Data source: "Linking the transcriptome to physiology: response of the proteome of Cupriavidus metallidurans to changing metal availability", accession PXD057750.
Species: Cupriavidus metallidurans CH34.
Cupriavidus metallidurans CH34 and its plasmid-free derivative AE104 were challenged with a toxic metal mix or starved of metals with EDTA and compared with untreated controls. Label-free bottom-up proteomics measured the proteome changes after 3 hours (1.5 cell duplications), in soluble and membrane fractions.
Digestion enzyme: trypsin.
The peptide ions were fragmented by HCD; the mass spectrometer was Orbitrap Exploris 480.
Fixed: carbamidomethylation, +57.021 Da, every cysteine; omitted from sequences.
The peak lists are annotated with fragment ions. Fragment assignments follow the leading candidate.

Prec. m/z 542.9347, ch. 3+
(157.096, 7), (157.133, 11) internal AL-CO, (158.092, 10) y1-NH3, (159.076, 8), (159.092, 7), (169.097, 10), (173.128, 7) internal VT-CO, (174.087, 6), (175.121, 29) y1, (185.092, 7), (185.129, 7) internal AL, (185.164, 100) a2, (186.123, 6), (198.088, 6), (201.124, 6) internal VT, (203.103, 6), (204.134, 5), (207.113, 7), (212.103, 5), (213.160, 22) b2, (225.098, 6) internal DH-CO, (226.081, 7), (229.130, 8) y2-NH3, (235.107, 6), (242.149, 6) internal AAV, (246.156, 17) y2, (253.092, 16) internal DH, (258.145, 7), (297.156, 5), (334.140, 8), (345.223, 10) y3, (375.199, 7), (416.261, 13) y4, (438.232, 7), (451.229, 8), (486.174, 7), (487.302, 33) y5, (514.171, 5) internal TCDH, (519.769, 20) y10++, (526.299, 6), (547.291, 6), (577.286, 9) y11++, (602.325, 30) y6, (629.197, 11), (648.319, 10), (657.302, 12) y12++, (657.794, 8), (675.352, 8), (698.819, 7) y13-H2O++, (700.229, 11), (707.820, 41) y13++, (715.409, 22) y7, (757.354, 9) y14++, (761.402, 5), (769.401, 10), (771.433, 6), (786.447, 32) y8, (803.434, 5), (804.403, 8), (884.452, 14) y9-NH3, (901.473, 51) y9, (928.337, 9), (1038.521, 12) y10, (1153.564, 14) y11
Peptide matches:
#1 LVTCDHDALDAAVAR | 0.99
Modifications: only the fixed ones; Monoisotopic mass: 1625.7832 Da; Precursor mass error: -0.5 ppm; Explained intensity: 70%; Backbone bonds with an ion: 14 of 14; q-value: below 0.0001; Source protein: tRNA pseudouridine synthase B (truB, Q1LLR8); Protein positions: 106-120; Species: Cupriavidus metallidurans; Residues whose order the peaks leave open: none